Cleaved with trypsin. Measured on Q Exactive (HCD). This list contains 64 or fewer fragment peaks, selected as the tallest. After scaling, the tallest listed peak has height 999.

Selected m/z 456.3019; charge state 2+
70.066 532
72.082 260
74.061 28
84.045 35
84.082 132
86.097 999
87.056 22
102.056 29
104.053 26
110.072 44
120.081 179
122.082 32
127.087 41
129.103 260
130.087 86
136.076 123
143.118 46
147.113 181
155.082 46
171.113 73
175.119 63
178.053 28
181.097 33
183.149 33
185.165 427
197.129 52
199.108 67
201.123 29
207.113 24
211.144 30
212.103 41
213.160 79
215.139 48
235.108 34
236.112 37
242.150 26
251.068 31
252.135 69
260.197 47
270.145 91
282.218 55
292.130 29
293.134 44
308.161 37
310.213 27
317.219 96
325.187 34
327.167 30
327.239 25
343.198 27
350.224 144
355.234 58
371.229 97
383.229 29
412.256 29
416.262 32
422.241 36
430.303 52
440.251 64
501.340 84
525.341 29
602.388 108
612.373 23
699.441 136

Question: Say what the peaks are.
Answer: 147.113 -> y1 +K, 260.197 -> y2 +I, 317.219 -> y3 +G, 430.303 -> y4 +I, 501.340 -> y5 +A, 602.388 -> y6 +T, 699.441 -> y7 +P, 350.224 -> y7(2+), 213.160 -> b2 +IV, 310.213 -> b3 +P, 129.103 -> y1-18, 130.087 -> y1-17, 185.165 -> a2, 282.218 -> a3, 143.118 -> int(IG-28), 171.113 -> int(IG), 181.097 -> int(PT-18), 197.129 -> int(VP), 199.108 -> int(PT), 242.150 -> int(AIG), 252.135 -> int(PTA-18), 270.145 -> int(PTA), 343.198 -> int(TAIG), 355.234 -> int(AIGI), 383.229 -> int(PTAI), 440.251 -> int(PTAIG), 70.066 -> imm. P, 72.082 -> imm. V, 74.061 -> imm. T, 84.082 -> imm. K-17, 86.097 -> imm. L/I

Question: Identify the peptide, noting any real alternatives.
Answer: IVPTAIGIK
Estimated confidence: 99%

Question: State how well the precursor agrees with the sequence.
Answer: Calculated m/z: 456.2999; error: +4.5 ppm.